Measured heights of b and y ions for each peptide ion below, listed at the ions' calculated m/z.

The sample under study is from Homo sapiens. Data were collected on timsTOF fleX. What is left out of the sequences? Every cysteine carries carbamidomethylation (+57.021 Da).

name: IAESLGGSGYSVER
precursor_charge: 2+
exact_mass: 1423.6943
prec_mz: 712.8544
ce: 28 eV
mz: [304.162, 314.171, 401.203, 490.262, 514.287, 571.309, 628.330, 653.325, 710.347, 797.379, 854.400, 911.422, 935.447, 1024.506, 1111.538]
intensity: [64.0, 46.8, 54.7, 38.8, 100.0, 64.7, 26.6, 64.0, 29.5, 20.1, 57.6, 65.5, 25.2, 30.2, 15.1]
ion: ["y2", "b3", "b4", "y4", "b5", "b6", "b7", "y5", "y6", "y7", "y8", "y9", "b10", "y10", "y11"]

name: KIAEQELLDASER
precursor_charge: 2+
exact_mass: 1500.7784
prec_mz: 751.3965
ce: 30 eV
mz: [242.186, 462.231, 577.258, 690.342, 699.367, 803.426, 812.451, 925.535, 932.468, 1040.562, 1060.527, 1189.570, 1260.607, 1373.691]
intensity: [100.0, 49.5, 76.3, 61.9, 40.2, 16.5, 43.3, 46.4, 34.0, 97.9, 40.2, 23.7, 41.2, 24.7]
ion: ["b2", "y4", "y5", "y6", "b6", "y7", "b7", "b8", "y8", "b9", "y9", "y10", "y11", "y12"]

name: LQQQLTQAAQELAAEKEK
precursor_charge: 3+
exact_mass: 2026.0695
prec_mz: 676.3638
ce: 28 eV
mz: [242.150, 276.155, 533.293, 594.317, 604.330, 611.351, 658.346, 675.367, 708.870, 712.399, 765.412, 788.451, 829.441, 876.468, 893.471, 911.495, 917.494, 957.500, 982.532, 1045.552, 1187.627, 1315.685]
intensity: [16.5, 32.3, 17.2, 8.2, 16.1, 16.1, 15.8, 11.8, 31.2, 33.7, 64.5, 20.1, 21.5, 28.0, 100.0, 9.0, 15.8, 37.3, 12.9, 10.8, 13.3, 16.8]
ion: ["b2", "y2", "y4", "y11^2+", "y5", "b5", "y12^2+", "y6", "y13^2+", "b6", "y14^2+", "y7", "y15^2+", "b16^2+", "y16^2+", "b8", "y8", "y17^2+", "b9", "y9", "y11", "y12"]

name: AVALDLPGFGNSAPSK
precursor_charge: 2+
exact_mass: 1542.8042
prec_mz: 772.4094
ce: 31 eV
mz: [242.150, 355.234, 470.261, 489.267, 941.509, 961.474, 1055.552, 1074.558, 1142.584, 1189.585, 1302.669]
intensity: [80.0, 100.0, 89.5, 86.3, 65.3, 34.7, 80.0, 64.2, 89.5, 35.8, 10.5]
ion: ["b3", "b4", "b5", "y5", "b10", "y10", "b11", "y11", "b12", "y12", "y13"]

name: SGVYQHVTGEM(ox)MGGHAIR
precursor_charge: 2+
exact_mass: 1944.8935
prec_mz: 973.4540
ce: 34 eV
mz: [672.310, 929.448, 1017.460, 1058.490, 1074.482, 1175.530, 1539.715]
intensity: [61.8, 60.3, 95.6, 35.3, 27.9, 100.0, 13.2]
ion: ["b6", "b9", "y9", "b10", "y10", "y11", "y14"]

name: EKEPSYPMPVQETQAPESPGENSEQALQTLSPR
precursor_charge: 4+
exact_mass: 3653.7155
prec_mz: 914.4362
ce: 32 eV
mz: [272.172, 359.204, 472.288, 571.272, 573.336, 643.808, 701.394, 758.853, 814.478, 858.401, 885.515, 970.471, 971.449, 1013.574, 1156.523, 1385.611, 1477.672]
intensity: [39.5, 44.3, 37.1, 72.5, 32.3, 48.5, 51.5, 100.0, 15.6, 13.8, 49.1, 30.5, 44.9, 10.8, 31.7, 25.1, 58.1]
ion: ["y2", "y3", "y4", "b5", "y5", "b11^2+", "y6", "b13^2+", "y7", "b15^2+", "y8", "y18^2+", "b17^2+", "y9", "b21^2+", "b25^2+", "b27^2+"]

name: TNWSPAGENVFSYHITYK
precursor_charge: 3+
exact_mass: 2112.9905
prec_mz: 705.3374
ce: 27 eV
mz: [402.177, 489.209, 579.303, 586.262, 729.357, 764.875, 813.402, 856.918, 911.462, 949.957, 1271.642]
intensity: [67.8, 37.3, 69.5, 29.7, 100.0, 30.5, 43.2, 81.3, 26.3, 86.4, 51.7]
ion: ["b3", "b4", "y9^2+", "b5", "y12^2+", "y13^2+", "y14^2+", "y15^2+", "y7", "y16^2+", "y10"]

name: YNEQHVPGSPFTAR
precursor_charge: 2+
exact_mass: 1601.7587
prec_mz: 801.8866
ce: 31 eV
mz: [407.156, 535.215, 591.325, 672.274, 678.357, 771.342, 832.431, 925.416, 931.500, 1012.448, 1068.558, 1196.617]
intensity: [17.3, 28.8, 21.4, 28.8, 11.1, 100.0, 79.4, 15.2, 13.6, 24.7, 39.9, 16.1]
ion: ["b3", "b4", "y5", "b5", "y6", "b6", "y8", "b8", "y9", "b9", "y10", "y11"]

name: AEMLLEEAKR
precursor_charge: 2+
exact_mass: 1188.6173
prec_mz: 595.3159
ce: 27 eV
mz: [332.127, 445.212, 503.294, 632.336, 745.420, 816.381, 858.504, 989.545]
intensity: [55.8, 100.0, 34.5, 92.0, 78.8, 64.6, 27.4, 34.5]
ion: ["b3", "b4", "y4", "y5", "y6", "b7", "y7", "y8"]

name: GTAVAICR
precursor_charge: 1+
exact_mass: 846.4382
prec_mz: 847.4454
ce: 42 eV
mz: [329.182, 400.219, 448.234, 513.303, 519.271]
intensity: [100.0, 74.8, 90.5, 73.7, 92.6]
ion: ["b4", "b5", "y3", "b6", "y4"]

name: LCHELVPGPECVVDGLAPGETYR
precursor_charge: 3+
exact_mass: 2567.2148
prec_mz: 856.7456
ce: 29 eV
mz: [439.230, 589.296, 646.792, 653.308, 696.326, 722.347, 745.860, 752.376, 793.384, 803.374, 831.884, 831.893, 849.429, 888.426, 906.450, 906.468, 908.930, 923.945, 958.465, 963.489, 1078.516, 1079.528, 1116.027, 1177.585, 1197.559, 1276.653, 1391.645]
intensity: [8.1, 23.9, 25.7, 11.7, 25.5, 100.0, 24.9, 29.6, 12.7, 19.5, 18.4, 28.3, 10.1, 27.5, 14.0, 10.9, 22.6, 36.1, 19.7, 15.8, 17.9, 12.2, 15.3, 2.6, 9.6, 12.0, 7.0]
ion: ["y3", "y11^2+", "b11^2+", "b5", "b12^2+", "y6", "b13^2+", "b6", "y7", "b14^2+", "b15^2+", "y15^2+", "b7", "b16^2+", "b8", "y8", "y17^2+", "b17^2+", "y18^2+", "y9", "y10", "y20^2+", "b21^2+", "y11", "b22^2+", "y12", "b12"]

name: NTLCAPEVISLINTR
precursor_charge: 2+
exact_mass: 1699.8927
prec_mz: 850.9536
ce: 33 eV
mz: [216.098, 329.182, 390.210, 489.213, 503.294, 560.250, 616.378, 657.302, 703.410, 786.345, 816.494, 885.413, 915.562, 998.498, 1044.605, 1141.658, 1198.614, 1212.695, 1372.725]
intensity: [68.4, 100.0, 35.0, 64.1, 56.4, 81.2, 53.0, 50.4, 82.9, 45.3, 44.4, 30.8, 42.7, 64.1, 19.7, 35.9, 29.1, 29.1, 19.7]
ion: ["b2", "b3", "y3", "b4", "y4", "b5", "y5", "b6", "y6", "b7", "y7", "b8", "y8", "b9", "y9", "y10", "b11", "y11", "y12"]

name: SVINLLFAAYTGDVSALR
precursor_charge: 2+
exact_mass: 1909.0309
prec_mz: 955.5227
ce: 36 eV
mz: [359.240, 446.272, 527.319, 640.403, 660.367, 717.389, 787.471, 818.437, 858.508, 929.545, 981.500, 1052.537, 1092.609, 1123.574, 1193.656, 1250.678, 1270.643, 1365.705]
intensity: [43.8, 51.8, 75.4, 100.0, 59.7, 60.5, 71.9, 67.5, 30.7, 39.5, 42.1, 35.1, 29.0, 32.4, 29.8, 50.0, 27.2, 26.3]
ion: ["y3", "y4", "b5", "b6", "y6", "y7", "b7", "y8", "b8", "b9", "y9", "y10", "b10", "y11", "b11", "b12", "y12", "b13"]

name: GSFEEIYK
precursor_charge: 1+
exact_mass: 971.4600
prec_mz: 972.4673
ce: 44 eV
mz: [423.260, 550.214, 552.303, 663.298, 681.345, 828.414]
intensity: [67.3, 94.5, 94.5, 67.3, 74.6, 100.0]
ion: ["y3", "b5", "y4", "b6", "y5", "y6"]